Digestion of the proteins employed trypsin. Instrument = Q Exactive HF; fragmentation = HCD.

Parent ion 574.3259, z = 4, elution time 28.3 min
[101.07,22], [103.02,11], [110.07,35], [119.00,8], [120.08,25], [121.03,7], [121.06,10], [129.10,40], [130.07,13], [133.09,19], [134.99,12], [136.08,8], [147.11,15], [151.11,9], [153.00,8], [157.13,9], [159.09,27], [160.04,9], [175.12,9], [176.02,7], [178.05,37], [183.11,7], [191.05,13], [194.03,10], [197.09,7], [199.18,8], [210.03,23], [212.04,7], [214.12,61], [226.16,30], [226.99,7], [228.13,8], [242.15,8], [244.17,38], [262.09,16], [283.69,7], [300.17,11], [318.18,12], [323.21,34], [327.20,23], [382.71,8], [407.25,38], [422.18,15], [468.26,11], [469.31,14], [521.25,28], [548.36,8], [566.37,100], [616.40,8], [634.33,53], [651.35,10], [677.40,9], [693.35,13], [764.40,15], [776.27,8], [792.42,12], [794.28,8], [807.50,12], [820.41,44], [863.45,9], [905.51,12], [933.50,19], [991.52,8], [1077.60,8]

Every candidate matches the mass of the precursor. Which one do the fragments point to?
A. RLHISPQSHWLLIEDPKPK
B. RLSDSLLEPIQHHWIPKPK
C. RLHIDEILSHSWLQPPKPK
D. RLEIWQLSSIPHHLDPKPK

RLHIDEILSHSWLQPPKPK, candidate C.

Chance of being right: 99%
Peaks accounted for: 147.11 y1 +K, 244.17 y2 +P, 469.31 y4 +PK, 566.37 y5 +P, 283.69 y5(2+), 807.50 y7 +LQ, 407.25 b3 +RLH, 318.18 b5(2+) +ID, 764.40 b6 +E, 382.71 b6(2+), 1077.60 b9 +ILS, 651.35 b11(2+) +HS, 129.10 y1-H2O, 226.16 y2-H2O, 677.40 y6-NH3, 792.42 b13-NH3(2+), 323.21 internal-PPK, 101.07 imm Q, 110.07 imm H, 159.09 imm W